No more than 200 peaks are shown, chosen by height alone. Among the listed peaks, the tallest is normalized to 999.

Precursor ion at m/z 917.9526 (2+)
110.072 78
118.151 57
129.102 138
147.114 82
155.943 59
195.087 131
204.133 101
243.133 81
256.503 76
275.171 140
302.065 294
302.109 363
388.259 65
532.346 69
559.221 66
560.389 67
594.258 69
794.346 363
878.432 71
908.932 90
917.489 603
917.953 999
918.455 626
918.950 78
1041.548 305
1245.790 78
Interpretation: HGPMEEIPEEGVAALAGK
Posterior probability: 90%
Modified residues: none | Chemical formula: C79H127N21O27S | Calculated mass: 1833.8931 Da | Error: -1.3 ppm | Explained intensity: 64% | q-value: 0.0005 | Measured neutral mass: 1833.891 Da | Stretches of unproven order: H1-G2, P3-I7, P8-A14
Interpreted peaks: [(110.072, "Imm-H"), (129.102, "y1-H2O"), (147.114, "y1"), (195.087, "b2"), (204.133, "y2"), (243.133, "internal EI"), (275.171, "y3"), (388.259, "y4"), (794.346, "b7"), (908.932, "precursor-H2O++"), (917.953, "precursor++"), (918.455, "precursor++ isotope"), (918.950, "precursor++ 2nd isotope"), (1041.548, "y11")]

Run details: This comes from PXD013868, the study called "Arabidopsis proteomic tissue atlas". Sample organism: Arabidopsis thaliana. Experimental condition: strain: Columbia-0; genotype: wild type. Protein digestion was performed with trypsin. Instrument and fragmentation method: Q Exactive HF, HCD.